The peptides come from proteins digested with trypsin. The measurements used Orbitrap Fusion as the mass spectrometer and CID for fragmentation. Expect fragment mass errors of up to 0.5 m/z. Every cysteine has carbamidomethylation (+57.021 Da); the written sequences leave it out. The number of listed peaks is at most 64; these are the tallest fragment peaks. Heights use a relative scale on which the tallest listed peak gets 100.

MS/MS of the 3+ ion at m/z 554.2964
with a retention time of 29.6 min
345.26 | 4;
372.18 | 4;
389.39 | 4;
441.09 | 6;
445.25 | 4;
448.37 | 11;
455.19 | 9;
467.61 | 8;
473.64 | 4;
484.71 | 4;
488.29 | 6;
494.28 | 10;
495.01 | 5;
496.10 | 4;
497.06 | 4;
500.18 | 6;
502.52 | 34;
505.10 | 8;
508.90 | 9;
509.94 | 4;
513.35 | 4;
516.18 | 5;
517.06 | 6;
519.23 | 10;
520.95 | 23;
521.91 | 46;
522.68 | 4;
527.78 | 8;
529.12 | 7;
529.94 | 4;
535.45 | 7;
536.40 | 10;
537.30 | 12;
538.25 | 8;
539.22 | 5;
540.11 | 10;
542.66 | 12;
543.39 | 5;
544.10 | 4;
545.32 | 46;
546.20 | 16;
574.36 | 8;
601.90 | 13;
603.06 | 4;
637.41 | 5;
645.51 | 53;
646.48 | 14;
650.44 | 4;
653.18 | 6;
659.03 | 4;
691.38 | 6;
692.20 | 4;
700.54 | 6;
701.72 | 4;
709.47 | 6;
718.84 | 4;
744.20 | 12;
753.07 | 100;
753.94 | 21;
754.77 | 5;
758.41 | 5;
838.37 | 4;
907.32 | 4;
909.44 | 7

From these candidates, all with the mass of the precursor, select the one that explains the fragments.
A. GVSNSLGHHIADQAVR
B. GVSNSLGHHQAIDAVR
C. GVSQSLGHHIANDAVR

C; GVSQSLGHHIANDAVR. b and y ions that find a matching peak: 10 for A, 9 for B and 15 for C.

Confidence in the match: 0.99
Ion assignments:
345.26,y3
574.36,y5
758.41,y7
448.37,y8^2
545.32,y10^2
753.07,y14^2
502.52,y14^3
372.18,b4
508.90,b10^2
645.51,y12^2 or y6
744.20,b15^2 or y14-18^2